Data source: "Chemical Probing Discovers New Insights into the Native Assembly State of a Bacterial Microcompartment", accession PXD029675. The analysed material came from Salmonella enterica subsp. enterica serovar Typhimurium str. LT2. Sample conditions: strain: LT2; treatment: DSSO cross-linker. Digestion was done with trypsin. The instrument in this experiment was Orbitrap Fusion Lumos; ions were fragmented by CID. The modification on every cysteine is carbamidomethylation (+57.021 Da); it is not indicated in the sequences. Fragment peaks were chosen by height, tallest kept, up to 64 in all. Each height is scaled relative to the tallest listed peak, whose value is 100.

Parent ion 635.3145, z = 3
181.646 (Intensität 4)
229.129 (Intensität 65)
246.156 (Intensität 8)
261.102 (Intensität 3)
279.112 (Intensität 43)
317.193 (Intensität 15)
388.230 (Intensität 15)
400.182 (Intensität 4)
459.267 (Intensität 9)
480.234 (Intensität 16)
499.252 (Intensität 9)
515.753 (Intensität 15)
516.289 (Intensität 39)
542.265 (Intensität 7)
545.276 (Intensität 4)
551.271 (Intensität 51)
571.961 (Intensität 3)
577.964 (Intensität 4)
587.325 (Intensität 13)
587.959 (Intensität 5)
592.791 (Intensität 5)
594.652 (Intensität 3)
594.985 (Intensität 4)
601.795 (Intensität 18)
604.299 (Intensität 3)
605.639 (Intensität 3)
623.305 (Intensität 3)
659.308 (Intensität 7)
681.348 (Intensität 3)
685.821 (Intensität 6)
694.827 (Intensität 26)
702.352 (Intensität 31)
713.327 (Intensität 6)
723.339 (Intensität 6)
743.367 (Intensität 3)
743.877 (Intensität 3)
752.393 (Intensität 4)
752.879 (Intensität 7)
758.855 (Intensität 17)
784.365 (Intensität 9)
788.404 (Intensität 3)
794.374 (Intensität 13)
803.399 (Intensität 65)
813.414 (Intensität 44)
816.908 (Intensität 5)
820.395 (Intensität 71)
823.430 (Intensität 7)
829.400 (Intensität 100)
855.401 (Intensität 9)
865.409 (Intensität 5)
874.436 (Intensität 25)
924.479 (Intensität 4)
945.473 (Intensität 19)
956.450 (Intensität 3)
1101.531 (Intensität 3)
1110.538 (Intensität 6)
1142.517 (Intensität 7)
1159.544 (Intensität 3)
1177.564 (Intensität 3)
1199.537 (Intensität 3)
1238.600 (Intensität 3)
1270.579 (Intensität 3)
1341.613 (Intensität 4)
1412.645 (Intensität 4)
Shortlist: unknown